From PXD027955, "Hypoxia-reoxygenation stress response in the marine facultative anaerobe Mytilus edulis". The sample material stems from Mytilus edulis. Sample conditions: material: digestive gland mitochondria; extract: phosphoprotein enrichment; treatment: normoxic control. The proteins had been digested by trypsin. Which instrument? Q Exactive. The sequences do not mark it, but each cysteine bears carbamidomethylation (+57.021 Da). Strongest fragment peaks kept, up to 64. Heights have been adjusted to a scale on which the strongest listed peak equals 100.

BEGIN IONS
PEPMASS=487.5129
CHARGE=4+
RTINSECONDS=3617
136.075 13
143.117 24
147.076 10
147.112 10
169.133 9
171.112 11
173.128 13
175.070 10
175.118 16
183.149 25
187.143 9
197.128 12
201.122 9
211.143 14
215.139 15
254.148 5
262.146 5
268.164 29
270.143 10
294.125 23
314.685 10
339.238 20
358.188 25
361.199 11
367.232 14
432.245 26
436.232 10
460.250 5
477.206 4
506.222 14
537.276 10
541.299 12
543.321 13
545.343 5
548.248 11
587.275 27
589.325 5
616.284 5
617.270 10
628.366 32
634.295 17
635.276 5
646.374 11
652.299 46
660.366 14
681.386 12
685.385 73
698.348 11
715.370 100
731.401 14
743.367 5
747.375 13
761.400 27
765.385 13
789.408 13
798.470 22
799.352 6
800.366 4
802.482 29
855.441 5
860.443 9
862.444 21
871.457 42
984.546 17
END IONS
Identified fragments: 147.112 [y(1)], 715.370 [y(6)], 358.188 [y(6) 2+], 871.457 [y(8)], 436.232 [y(8) 2+], 984.546 [y(9)], 541.299 [y(10) 2+], 361.199 [y(10) 3+], 652.299 [b(6)], 765.385 [b(7)], 698.348 [y(6)-NH3], 477.206 [b(4)-NH3], 548.248 [b(5)-NH3], 634.295 [b(6)-H2O], 635.276 [b(6)-NH3], 747.375 [b(7)-H2O], 254.148 [GVP internal], 268.164 [PLG internal], 367.232 [PLGV internal]
First choice: QLHDASLTPLGVPGREEK (highly likely)
Modified residues: none
Theoretical neutral mass: 1946.0221 Da
Matched intensity: 37%
Bond coverage: 7 of 17
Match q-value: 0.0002
Species: Mytilus edulis
Precursor neutral mass: 1946.022 Da
Order not shown by the fragments: Q1-S6, G11-V12, P13-E17